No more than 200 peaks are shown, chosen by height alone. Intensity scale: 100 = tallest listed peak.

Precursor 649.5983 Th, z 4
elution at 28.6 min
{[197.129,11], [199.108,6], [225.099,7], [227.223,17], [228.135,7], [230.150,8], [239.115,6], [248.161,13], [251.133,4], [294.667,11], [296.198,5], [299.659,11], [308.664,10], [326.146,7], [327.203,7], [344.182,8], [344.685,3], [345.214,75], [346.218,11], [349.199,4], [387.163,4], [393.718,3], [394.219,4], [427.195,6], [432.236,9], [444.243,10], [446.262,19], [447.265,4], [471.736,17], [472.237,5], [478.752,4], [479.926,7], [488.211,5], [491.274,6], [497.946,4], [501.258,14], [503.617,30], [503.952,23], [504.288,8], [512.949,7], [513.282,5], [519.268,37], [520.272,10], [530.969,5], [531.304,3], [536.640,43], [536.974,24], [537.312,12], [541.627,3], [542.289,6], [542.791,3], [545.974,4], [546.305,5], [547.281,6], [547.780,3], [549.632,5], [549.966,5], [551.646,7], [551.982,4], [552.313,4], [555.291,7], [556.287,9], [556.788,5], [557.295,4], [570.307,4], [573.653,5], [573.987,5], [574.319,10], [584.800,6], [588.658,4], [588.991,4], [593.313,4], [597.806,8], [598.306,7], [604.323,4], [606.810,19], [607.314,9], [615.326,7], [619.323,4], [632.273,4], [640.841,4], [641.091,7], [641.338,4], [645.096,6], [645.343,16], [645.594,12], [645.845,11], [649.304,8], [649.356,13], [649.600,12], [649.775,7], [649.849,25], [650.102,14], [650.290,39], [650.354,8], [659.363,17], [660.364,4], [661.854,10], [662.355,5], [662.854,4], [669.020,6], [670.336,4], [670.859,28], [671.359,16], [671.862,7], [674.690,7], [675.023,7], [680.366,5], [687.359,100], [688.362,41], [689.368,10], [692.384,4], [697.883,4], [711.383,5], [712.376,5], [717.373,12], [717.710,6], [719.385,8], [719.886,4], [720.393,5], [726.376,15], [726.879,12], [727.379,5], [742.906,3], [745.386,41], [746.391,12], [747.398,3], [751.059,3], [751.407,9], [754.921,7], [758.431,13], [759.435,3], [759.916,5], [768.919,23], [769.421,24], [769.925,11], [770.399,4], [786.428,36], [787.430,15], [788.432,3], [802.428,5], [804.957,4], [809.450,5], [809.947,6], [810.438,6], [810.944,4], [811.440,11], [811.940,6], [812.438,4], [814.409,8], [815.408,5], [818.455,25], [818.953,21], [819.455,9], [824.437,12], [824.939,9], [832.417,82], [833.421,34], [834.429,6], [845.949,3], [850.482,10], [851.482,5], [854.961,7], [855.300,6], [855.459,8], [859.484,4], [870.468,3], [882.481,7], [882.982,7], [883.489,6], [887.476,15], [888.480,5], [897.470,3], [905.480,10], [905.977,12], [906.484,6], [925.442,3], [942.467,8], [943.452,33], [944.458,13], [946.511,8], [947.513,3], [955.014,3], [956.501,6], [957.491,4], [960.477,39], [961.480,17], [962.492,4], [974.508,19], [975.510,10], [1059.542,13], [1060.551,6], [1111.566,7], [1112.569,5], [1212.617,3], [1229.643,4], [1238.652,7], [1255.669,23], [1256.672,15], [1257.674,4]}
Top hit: RFQSPAVTSHTKPVVQSGNQTPTK (prob. 0.99)
Modified residues: none
Molecular formula: C112H183N35O36
Calculated monoisotopic mass: 2594.3565 Da
Share of listed intensity explained: 76%
Backbone bonds with an ion: 19 of 23
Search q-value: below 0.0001
Protein match: Wu:fi42e03 (wu:fi42e03, F1QPC7)
Residues: 499-522
Protein's organism: Danio rerio
Measured neutral mass: 2594.364 Da
Peak assignments: 687.359: b6, 832.417: y8, 345.214: y3, 745.386: y7, 688.362: b6 13C, 960.477: y9, 519.268: b4, 786.428: b7, 833.421: y8 13C, 943.452: y9-17, 670.859: b12^2, 818.455: b15^2, 649.849: precursor^4 13C, 769.421: b14^2 13C, 768.919: b14^2, 1255.669: y12, 818.953: b15^2 13C, 974.508: b9, 606.810: b11^2, 446.262: y4, 961.480: y9 13C, 471.736: y9-18^2, 659.363: a6, 645.343: precursor-17^4, 671.359: b12^2 13C, 787.430: b7 13C, 1256.672: y12 13C, 887.476: b8, 501.258: b4-18, 650.102: precursor^4 13C2, 1059.542: y10, 944.458: y9-17 13C, 248.161: y2, 758.431: a7, 645.594: precursor-17^4 13C, 905.977: y17^2 13C, 717.373: b20^3, 746.391: y7 13C, 649.600: precursor^4, 769.925: b14^2 13C2, 346.218: y3 13C, 811.440: y15^2, 299.659: b5-18^2, 197.129: int PV, 645.845: precursor-17^4 13C2, 905.480: y17^2, 975.510: b9 13C, 661.854: b12-18^2, 308.664: b5^2, 574.319: y5, 520.272: b4 13C, 444.243: b8^2, 689.368: b6 13C2, 556.287: b10^2, 607.314: b11^2 13C, 432.236: b3, 819.455: b15^2 13C2, 597.806: b11-18^2, 814.409: y8-18, 946.511: a9, 230.150: y2-18, 942.467: y9-18, 650.354: precursor^4 13C3, 344.182: b6^2, 855.459: y16^2 13C, 719.385: b13^2, 225.099: int SH, 854.961: y16^2, 1111.566: b10, 882.982: b16^2 13C, 326.146: int TSH, 598.306: b11-18^2 13C, 882.481: b16^2, 228.135: int VQ, 675.023: b19^3 13C, 674.690: b19^3, 479.926: b13^3, 327.203: y3-18, 512.949: b14^3, 671.862: b12^2 13C2, 239.115: int HT, 811.940: y15^2 13C, 547.281: b10-18^2, 645.096: precursor-18^4, 809.947: b15-17^2, 834.429: y8 13C2, 427.195: int TSHT, 199.108: int TP, 717.710: b20^3 13C, 491.274: a4, 906.484: y17^2 13C2, 956.501: b9-18, 883.489: b16^2 13C2, 1060.551: y10 13C, 759.916: b14-18^2, 802.428: y15-18^2, 662.355: b12-18^2 13C, 1112.569: b10 13C, 296.198: int PVV, 720.393: b13^2 13C2, 513.282: b14^3 13C, 472.237: y9-18^2 13C, 809.450: b15-18^2, 546.305: b15^3 13C, 888.480: b8 13C, 556.788: b10^2 13C, 815.408: y8-18 13C, 859.484: a8, 447.265: y4 13C, 660.364: a6 13C, 570.307: y16^3, 588.658: b16^3, 692.384: y13^2, 588.991: b16^3 13C, 670.336: b6-17, 387.163: int QSGN, 812.438: y15^2 13C2, 719.886: b13^2 13C, 1257.674: y12 13C2, 478.752: b9-18^2, 251.133: b4-18^2, 662.854: b12-18^2 13C2, 545.974: b15^3, 845.949: y16-18^2, 788.432: b7 13C2, 955.014: y18^2, 759.435: a7 13C, 742.906: y14^2, 344.685: b6^2 13C, 547.780: b10-18^2 13C, 1212.617: b11, 751.059: b21^3, 947.513: a9 13C, 393.718: b7^2, 747.398: y7 13C2

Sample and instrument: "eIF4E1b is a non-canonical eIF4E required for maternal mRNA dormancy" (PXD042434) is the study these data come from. The analysed material came from Danio rerio. Digestion: trypsin. Ions fragmented via HCD.